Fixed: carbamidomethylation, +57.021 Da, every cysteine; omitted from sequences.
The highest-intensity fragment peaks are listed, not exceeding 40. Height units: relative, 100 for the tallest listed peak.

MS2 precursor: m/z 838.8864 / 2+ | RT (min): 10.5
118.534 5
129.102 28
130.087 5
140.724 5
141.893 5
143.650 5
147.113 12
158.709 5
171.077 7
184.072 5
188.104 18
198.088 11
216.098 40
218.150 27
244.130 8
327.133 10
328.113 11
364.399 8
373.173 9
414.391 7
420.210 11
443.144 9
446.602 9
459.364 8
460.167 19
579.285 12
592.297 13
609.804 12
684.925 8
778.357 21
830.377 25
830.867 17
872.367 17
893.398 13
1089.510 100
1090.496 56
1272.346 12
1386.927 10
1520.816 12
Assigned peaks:
- y1-H2O, 129.102
- y1-NH3, 130.087
- y1, 147.113
- a2, 188.104
- b2-H2O, 198.088
- b2, 216.098
- y2, 218.150
- int(DK), 244.130
- b3-H2O, 327.133
- b3-NH3, 328.113
- int(EDK), 373.173
- y4, 420.210
- b4-NH3, 443.144
- b4, 460.167
- y6, 592.297
- y8, 778.357
- p-NH3++, 830.377
- y9, 893.398
- y11, 1089.510
Candidate: NTEDKPVDADTASDAK (99%)
PTMs: none | Theoretical neutral mass: 1675.7537 Da | Share of listed intensity explained: 63% | Cleavages seen: 9 of 15 | Precursor neutral mass: 1675.758 Da | Order taken from the database: N1-T2, E3-D4, P6-V7, A9-D10, T11-A12, S13-D14

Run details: Digestion: trypsin. Peptides were fragmented with HCD.